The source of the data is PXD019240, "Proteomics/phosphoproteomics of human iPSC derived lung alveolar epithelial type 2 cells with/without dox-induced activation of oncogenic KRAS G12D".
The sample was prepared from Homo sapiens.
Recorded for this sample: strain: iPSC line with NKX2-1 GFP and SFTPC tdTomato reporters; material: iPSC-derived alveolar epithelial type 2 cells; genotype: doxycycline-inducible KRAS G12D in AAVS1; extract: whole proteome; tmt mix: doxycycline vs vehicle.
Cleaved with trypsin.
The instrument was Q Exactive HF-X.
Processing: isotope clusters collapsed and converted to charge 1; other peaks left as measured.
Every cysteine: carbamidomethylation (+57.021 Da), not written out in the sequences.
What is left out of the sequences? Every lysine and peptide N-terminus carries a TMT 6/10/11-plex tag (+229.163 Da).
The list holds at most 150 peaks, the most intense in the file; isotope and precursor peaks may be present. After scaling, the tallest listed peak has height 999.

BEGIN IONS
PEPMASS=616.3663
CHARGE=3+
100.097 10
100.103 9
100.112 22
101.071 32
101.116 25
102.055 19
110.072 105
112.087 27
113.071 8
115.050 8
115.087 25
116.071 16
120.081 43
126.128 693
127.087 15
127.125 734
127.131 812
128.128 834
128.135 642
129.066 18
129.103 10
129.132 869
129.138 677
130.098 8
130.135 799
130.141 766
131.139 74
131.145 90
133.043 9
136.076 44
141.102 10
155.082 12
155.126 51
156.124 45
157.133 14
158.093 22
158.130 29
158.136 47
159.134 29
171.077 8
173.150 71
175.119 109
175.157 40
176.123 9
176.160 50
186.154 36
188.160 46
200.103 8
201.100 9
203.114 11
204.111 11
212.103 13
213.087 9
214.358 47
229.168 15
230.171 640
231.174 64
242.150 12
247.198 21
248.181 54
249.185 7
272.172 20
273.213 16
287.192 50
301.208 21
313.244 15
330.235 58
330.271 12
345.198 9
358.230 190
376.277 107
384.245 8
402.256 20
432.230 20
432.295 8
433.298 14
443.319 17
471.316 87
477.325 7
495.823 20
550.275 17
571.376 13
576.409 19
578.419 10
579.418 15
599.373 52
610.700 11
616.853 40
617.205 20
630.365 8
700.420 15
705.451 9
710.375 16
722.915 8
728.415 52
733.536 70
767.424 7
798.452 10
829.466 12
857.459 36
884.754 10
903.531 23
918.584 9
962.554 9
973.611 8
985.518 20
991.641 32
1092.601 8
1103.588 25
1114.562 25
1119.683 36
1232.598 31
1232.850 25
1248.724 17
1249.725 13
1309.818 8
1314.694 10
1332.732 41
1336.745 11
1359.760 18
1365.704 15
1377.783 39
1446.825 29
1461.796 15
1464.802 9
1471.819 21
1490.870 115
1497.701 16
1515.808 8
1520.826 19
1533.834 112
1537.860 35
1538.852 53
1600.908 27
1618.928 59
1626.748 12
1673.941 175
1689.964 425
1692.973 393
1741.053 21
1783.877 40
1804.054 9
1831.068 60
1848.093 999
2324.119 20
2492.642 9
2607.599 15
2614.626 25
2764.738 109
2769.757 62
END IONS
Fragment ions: 376.277 y1 +K, 733.536 y2 +K, 495.823 y4++ +QE, 1119.683 y5 +E, 1248.724 y6 +E, 358.230 b1 +Q, 471.316 b2 +L, 599.373 b3 +Q, 728.415 b4 +E, 857.459 b5 +E, 985.518 b6 +Q, 1114.562 b7 +E, 1471.819 b8 +K, 973.611 y4-NH3, 1359.760 y7-NH3, 330.235 a1, 443.319 a2, 571.376 a3, 700.420 a4, 829.466 a5, 101.071 Q immonium, 102.055 E immonium, 230.171 intact tag, 126.128 reporter ion, 127.125 reporter ion, 127.131 reporter ion, 128.128 reporter ion, 128.135 reporter ion, 129.132 reporter ion, 129.138 reporter ion, 130.135 reporter ion, 130.141 reporter ion, 131.139 reporter ion, 131.145 reporter ion, 231.174 intact tag isotope, 1249.725 y6 isotope
Possible sequences: {"QLQEEQEKK": "90%"}
Modified residues: only the fixed ones
Monoisotopic mass: 1846.0769 Da
Precursor mass error: +0.1 ppm
Intensity explained: 64%
Bonds covered: 8 of 8
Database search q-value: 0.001
From protein: Inner centromere protein (INCENP, Q9NQS7)
Measured neutral mass: 1846.077 Da
Order not fixed by the main ion series: none